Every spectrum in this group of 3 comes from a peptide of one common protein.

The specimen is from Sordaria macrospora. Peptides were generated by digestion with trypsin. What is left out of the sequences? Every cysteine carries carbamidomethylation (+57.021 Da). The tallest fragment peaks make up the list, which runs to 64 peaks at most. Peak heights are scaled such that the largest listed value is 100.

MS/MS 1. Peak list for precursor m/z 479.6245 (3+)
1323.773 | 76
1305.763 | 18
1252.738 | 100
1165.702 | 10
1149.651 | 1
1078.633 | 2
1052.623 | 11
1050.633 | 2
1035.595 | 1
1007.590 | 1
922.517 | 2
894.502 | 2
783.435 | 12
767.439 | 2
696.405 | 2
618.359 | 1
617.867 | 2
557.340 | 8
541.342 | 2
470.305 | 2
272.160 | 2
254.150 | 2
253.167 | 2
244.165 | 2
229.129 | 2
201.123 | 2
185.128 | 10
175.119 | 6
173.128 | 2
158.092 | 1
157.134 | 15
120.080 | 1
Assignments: {"1252.74": "y11", "1323.77": "y12", "1305.76": "y12-H2O", "157.13": "a2", "783.44": "y7", "1052.62": "y9", "1165.70": "y10", "185.13": "b2", "557.34": "y5", "175.12": "y1", "1078.63": "b10", "173.13": "SL-CO internal", "617.87": "y11-H2O^2", "201.12": "SL internal", "1050.63": "a10", "254.15": "b3-H2O", "922.52": "y8-NH3", "272.16": "b3", "244.17": "a3", "229.13": "y2-NH3", "470.31": "SLLR internal", "1035.60": "y9-NH3", "618.36": "y11-NH3^2", "158.09": "y1-NH3"}
Candidates, best first: {"IASLLRPEPTLAR": 0.99}

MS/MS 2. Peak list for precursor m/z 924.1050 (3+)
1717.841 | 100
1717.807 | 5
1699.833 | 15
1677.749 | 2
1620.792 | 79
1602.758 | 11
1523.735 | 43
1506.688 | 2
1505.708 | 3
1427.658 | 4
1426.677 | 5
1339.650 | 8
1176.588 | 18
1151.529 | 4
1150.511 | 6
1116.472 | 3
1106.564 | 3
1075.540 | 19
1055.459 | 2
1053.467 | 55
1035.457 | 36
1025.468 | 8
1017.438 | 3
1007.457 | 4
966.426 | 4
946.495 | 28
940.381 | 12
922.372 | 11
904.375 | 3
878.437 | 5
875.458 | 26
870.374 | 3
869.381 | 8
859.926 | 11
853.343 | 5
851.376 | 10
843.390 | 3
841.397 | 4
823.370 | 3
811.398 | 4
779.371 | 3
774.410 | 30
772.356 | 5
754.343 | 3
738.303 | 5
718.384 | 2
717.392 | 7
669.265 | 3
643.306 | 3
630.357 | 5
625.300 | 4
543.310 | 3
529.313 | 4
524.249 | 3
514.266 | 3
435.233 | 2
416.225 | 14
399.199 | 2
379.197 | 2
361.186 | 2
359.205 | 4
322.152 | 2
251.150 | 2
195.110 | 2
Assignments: {"1717.84": "y17", "1620.79": "y16", "1053.47": "b10", "1523.74": "y15", "1035.46": "b10-H2O", "774.41": "y8", "946.50": "y10", "875.46": "y9", "1075.54": "y11", "1176.59": "y12", "1699.83": "y17-H2O", "416.23": "y4", "940.38": "b9", "922.37": "b9-H2O", "1025.47": "a10", "1339.65": "y13", "717.39": "y7", "1150.51": "b11", "853.34": "b8", "1426.68": "y14", "630.36": "y6", "529.31": "y5", "359.21": "y3", "643.31": "PPPSYT internal", "379.20": "y8-NH3^2", "399.20": "y4-NH3", "251.15": "HL internal", "1677.75": "b16-H2O", "435.23": "b4", "322.15": "b3"}
Candidates, best first: {"SPHLGDMDSLPPPSYTEATGSTIGPSR": 0.99}

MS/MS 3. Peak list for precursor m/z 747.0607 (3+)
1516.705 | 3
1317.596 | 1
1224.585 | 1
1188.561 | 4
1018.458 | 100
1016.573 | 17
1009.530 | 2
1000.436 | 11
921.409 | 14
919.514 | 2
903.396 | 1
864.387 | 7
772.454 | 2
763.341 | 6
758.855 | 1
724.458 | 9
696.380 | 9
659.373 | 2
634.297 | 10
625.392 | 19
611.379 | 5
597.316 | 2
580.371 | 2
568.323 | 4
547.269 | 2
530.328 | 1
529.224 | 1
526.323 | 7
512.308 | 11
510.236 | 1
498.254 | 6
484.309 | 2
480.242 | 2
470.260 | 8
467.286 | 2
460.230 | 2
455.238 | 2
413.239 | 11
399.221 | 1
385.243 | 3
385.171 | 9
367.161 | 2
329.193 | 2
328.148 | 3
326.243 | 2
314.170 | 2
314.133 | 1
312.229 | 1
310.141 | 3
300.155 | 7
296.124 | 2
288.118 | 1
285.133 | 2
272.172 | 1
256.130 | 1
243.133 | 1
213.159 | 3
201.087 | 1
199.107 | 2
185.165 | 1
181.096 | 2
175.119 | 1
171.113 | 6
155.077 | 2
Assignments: {"1018.46": "y10", "625.39": "b6", "921.41": "y9", "413.24": "b4", "512.31": "b5", "634.30": "y6", "385.17": "PTEG internal", "724.46": "b7", "300.16": "b3", "864.39": "y8", "171.11": "b2", "498.25": "PTEGL internal", "763.34": "y7", "1188.56": "y12", "310.14": "PTE-H2O internal", "328.15": "PTE internal", "213.16": "LV internal", "385.24": "a4", "314.17": "AEL internal", "329.19": "y3", "484.31": "a5", "547.27": "y5", "199.11": "PT internal", "460.23": "y4", "326.24": "LVL internal", "181.10": "PT-H2O internal", "185.17": "LV-CO internal", "243.13": "EL internal", "201.09": "AE internal", "256.13": "PGT internal", "272.17": "y2", "312.23": "VLV internal", "903.40": "y9-H2O", "175.12": "y1", "288.12": "TEG internal"}
Candidates, best first: {"VAELVLVPTEGLPGTESSMGPR": 0.99}
Probably co-isolated: HFVALQPSESQPFIEEIIR, charge 3, m/z 747.40; its peaks: b2 285.13, b4 455.24, y4 530.33, b5 568.32, y5 659.37, b6 696.38, y6 772.45, y8 1016.57

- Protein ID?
  Uncharacterized protein (SMACR_07505, A0A8S8ZHL2).

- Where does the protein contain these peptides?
  SPHLGDMDSLPPPSYTEATGSTIGPSR (4-30), VAELVLVPTEGLPGTESSMGPR (113-134), IASLLRPEPTLAR (264-276).

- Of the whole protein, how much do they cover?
  The covered part amounts to 62 of 376 residues (16%).